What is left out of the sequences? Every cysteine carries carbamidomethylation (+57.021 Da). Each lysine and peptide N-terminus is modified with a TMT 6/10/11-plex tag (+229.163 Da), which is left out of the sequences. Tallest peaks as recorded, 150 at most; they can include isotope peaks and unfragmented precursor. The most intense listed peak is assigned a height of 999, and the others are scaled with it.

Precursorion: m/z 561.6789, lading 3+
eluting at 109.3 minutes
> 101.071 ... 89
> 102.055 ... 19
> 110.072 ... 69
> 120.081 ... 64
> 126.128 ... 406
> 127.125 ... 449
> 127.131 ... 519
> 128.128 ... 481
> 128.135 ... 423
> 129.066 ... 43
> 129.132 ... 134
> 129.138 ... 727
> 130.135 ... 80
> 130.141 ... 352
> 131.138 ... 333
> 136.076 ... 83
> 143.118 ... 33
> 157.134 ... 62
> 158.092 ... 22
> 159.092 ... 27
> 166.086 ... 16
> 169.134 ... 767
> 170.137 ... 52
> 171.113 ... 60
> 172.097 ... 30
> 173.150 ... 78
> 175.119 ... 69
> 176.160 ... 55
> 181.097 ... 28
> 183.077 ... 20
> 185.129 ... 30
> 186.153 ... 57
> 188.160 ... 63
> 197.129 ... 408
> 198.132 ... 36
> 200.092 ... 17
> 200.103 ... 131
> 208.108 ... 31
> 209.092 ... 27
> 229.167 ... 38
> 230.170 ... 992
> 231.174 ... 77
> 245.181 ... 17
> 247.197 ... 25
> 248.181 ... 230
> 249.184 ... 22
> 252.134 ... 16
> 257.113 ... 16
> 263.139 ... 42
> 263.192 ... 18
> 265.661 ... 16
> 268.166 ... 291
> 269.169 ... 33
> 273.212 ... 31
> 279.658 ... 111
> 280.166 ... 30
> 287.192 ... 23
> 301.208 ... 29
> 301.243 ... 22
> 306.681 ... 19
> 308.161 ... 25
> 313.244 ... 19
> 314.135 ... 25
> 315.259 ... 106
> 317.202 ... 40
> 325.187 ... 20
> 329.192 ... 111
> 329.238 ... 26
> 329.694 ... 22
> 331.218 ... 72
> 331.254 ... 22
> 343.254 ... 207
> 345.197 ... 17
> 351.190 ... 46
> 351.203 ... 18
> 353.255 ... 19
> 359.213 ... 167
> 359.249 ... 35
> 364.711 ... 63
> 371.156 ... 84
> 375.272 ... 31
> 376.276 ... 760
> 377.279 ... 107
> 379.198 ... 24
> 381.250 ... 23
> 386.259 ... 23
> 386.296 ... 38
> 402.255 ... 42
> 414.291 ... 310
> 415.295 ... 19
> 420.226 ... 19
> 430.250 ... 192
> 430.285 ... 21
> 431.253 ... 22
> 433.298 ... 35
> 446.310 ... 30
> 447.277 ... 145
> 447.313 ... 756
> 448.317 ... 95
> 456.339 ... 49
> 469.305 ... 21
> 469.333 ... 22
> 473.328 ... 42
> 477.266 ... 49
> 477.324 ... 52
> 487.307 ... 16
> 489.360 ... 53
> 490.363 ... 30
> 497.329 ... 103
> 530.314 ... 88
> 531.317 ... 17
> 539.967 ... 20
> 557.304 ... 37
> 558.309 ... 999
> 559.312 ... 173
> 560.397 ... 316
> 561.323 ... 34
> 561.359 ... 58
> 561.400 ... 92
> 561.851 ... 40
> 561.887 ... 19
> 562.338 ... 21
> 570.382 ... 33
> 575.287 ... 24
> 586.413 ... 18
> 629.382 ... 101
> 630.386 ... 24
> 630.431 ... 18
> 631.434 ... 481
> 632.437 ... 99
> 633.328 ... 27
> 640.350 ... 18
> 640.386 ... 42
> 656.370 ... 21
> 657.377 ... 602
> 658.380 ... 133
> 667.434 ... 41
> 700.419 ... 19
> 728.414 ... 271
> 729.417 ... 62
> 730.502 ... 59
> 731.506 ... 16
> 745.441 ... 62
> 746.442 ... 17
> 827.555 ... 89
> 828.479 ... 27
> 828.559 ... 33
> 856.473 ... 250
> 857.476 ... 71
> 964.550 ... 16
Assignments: 376.276 -> y1+, 447.313 -> y2+, 631.434 -> y4+, 730.502 -> y5+, 827.555 -> y6+, 359.213 -> b1+, 430.250 -> b2+, 558.309 -> b3+, 657.377 -> b4+, 728.414 -> b5+, 856.473 -> b6+, 359.249 -> y1-NH3+, 430.285 -> y2-NH3+, 640.350 -> b4-NH3+, 331.218 -> a1+, 402.255 -> a2+, 530.314 -> a3+, 629.382 -> a4+, 700.419 -> a5+, 828.479 -> a6+, 143.118 -> VA-CO internal, 157.134 -> AL-CO internal, 169.134 -> PV-CO internal, 171.113 -> VA internal, 185.129 -> AL internal, 197.129 -> PV internal, 200.103 -> AQ internal, 268.166 -> PVA internal, 325.187 -> QPV internal, 381.250 -> PVAL internal, 101.071 -> immonium Q, 102.055 -> immonium E, 230.170 -> whole tag, 126.128 -> reporter ion, 127.125 -> reporter ion, 127.131 -> reporter ion, 128.128 -> reporter ion, 128.135 -> reporter ion, 129.132 -> reporter ion, 129.138 -> reporter ion, 130.135 -> reporter ion, 130.141 -> reporter ion, 131.138 -> reporter ion, 170.137 -> PV-CO internal isotope, 198.132 -> PV internal isotope, 231.174 -> whole tag isotope, 269.169 -> PVA internal isotope, 377.279 -> y1+ isotope, 431.253 -> b2+ isotope, 448.317 -> y2+ isotope, 531.317 -> a3+ isotope, 559.312 -> b3+ isotope, 630.386 -> a4+ isotope, 632.437 -> y4+ isotope, 658.380 -> b4+ isotope, 729.417 -> b5+ isotope, 731.506 -> y5+ isotope, 828.559 -> y6+ isotope, 857.476 -> b6+ isotope
Best hit: EAQVAQPVALAK
Certainty: high
Modifications: only the fixed ones | Monoisotopic mass: 1682.0133 Da | Mass error: +1.0 ppm | Intensity explained: 75% | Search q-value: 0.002 | Species: Emiliania huxleyi | Order not fixed by the main ion series: A9-L10

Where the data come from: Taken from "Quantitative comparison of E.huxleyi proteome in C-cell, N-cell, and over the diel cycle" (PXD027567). The sample analysed here came from Emiliania huxleyi. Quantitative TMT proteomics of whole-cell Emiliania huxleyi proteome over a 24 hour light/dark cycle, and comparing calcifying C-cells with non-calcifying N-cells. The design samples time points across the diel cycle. Digestion enzyme: trypsin. Instrument: Q Exactive HF; fragmentation: HCD.